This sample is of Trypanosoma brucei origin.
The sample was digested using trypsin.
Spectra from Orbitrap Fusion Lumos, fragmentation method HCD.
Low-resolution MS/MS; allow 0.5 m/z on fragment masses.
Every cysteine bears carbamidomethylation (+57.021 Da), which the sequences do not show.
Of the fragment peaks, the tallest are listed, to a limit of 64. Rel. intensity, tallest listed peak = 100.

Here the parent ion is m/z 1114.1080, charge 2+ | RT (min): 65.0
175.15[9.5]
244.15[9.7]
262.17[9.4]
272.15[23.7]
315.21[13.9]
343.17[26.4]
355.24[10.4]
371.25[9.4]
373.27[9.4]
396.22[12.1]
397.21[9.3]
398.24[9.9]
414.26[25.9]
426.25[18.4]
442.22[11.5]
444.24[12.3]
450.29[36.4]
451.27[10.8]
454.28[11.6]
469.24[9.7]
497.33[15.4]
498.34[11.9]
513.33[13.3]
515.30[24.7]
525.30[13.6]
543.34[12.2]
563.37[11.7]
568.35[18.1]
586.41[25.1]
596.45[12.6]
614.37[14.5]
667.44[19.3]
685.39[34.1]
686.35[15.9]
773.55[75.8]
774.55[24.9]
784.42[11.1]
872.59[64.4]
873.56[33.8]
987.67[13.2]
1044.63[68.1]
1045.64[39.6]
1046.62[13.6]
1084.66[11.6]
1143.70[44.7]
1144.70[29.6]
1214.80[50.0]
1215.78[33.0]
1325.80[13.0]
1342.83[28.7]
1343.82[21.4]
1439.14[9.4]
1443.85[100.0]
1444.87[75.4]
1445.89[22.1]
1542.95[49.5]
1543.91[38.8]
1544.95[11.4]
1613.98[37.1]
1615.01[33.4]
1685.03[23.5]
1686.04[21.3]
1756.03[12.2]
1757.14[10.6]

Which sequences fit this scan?
VGDVTAAAVTQAVGDVPLISTSR (confident, 99%)

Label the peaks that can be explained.
m/z 175.15: y1
m/z 244.15: a3
m/z 262.17: y2
m/z 272.15: b3
m/z 343.17: a4
m/z 371.25: b4
m/z 444.24: a5
m/z 450.29: y4
m/z 451.27: y4 isotope
m/z 454.28: b5-H2O
m/z 515.30: a6
m/z 525.30: b6-H2O
m/z 543.34: b6
m/z 563.37: y5
m/z 586.41: a7
m/z 596.45: b7-H2O
m/z 614.37: b7
m/z 667.44: b8-H2O
m/z 685.39: b8
m/z 686.35: b8 isotope
m/z 773.55: y7
m/z 774.55: y7 isotope
m/z 784.42: b9
m/z 872.59: y8
m/z 873.56: y8 isotope
m/z 987.67: y9
m/z 1044.63: y10
m/z 1045.64: y10 isotope
m/z 1084.66: b12
m/z 1143.70: y11
m/z 1144.70: y11 isotope
m/z 1214.80: y12
m/z 1215.78: y12 isotope
m/z 1325.80: y13-NH3
m/z 1342.83: y13
m/z 1343.82: y13 isotope
m/z 1443.85: y14
m/z 1444.87: y14 isotope
m/z 1542.95: y15
m/z 1543.91: y15 isotope
m/z 1613.98: y16
m/z 1615.01: y16 isotope
m/z 1685.03: y17
m/z 1686.04: y17 isotope
m/z 1756.03: y18
m/z 1757.14: y18 isotope

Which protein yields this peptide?
DUF7759 domain-containing protein (Tb04.3M17.610, Q584J4), residues 1231 to 1253.